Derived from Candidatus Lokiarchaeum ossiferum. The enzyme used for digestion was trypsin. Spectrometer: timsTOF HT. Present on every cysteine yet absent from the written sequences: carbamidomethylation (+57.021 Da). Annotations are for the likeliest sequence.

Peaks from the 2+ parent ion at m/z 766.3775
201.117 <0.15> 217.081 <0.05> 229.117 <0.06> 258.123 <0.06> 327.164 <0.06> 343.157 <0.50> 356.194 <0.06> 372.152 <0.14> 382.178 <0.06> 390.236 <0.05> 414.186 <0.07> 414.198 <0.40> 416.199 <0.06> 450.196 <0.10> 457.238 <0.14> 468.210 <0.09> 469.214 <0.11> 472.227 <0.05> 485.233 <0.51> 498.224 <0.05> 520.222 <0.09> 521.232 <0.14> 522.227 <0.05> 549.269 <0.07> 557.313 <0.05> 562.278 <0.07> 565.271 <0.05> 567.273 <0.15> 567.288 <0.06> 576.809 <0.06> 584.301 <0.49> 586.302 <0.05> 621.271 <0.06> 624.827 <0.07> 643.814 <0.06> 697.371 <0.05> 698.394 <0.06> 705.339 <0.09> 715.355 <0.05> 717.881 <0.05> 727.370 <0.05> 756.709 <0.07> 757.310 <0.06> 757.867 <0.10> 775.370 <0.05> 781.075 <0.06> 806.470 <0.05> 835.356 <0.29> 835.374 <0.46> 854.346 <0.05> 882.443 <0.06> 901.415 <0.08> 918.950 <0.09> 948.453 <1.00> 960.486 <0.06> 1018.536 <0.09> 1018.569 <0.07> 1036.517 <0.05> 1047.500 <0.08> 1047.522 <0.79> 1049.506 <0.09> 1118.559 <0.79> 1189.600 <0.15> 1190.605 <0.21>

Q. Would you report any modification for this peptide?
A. Nope.

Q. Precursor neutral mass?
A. 1530.740 Da, found by subtracting 1.00728 from the m/z and multiplying the difference by 2.

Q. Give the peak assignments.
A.
ion	m/z
y4	520.22
y7	835.37
y8	948.45
y9	1047.52
y10	1118.56
y11	1189.60
b2	229.12
b3	343.16
b4	414.20
b5	485.23
b6	584.30
y11-H2O^2	586.30
y12-NH3^2	643.81
b5-NH3	468.21
b6-NH3	567.27
a5	457.24
parent-NH3^2	757.87
int DT	217.08
int NAAV	356.19
y11+i	1190.61

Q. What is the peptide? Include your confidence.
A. DLNAAVIDTVDEEK (firm)

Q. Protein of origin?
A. NAD(P)H-quinone oxidoreductase subunit I, chloroplastic (NEF87_000190, A0ABY6HK54), residues 65 to 78.

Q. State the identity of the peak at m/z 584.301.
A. At m/z 584.301 the ion is b6, which denotes the first 6 residues (DLNAAV), charge 1+.

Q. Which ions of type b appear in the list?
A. b2, b3, b4, b5 and b6.